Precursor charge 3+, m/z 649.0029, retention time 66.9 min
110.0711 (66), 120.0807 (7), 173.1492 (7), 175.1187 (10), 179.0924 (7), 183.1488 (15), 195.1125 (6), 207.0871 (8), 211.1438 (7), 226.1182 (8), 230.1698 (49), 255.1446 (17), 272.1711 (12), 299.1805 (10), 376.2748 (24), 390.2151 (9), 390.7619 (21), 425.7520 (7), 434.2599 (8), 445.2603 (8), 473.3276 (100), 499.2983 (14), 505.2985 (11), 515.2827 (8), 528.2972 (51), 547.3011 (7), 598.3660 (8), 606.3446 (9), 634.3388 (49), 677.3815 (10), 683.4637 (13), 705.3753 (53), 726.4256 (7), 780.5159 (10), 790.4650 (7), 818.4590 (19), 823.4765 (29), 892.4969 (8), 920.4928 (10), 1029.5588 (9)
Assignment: (+229.16)-GFAEAIHS(+79.97)PQVAGVPR [99%]
Molecular formula: C81[13C]4H135N23[15N]O26P; Intensity explained: 57%; Bonds covered: 11 of 15; Source protein: Nucleoprotein TPR (TPR, P12270); Residues: 2148-2163; Neutral mass: 1943.987 Da; Specificity: one end was not made by the enzyme; Residues the ladder does not order: G1-F2, H7-S8, A12-V14
Annotation: imm. H = 110.0711, b5 = 705.3753, cleaved tag = 230.1698, b4 = 634.3388, y8 = 823.4765, b6 = 818.4590, y2-NH3 = 255.1446, y5 = 499.2983, y2 = 272.1711, b3 = 505.2985, y1 = 175.1187, a5 = 677.3815, a4 = 606.3446, y10-H3PO4 = 1029.5588, y9-H3PO4 = 892.4969, y6 = 598.3660, int(PQ) = 226.1182, b2 = 434.2599, y10-H3PO4++ = 515.2827, a6 = 790.4650, y7 = 726.4256, imm. F = 120.0807

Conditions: The sample was obtained from Homo sapiens. The proteins were cleaved with trypsin. The instrument was Q Exactive.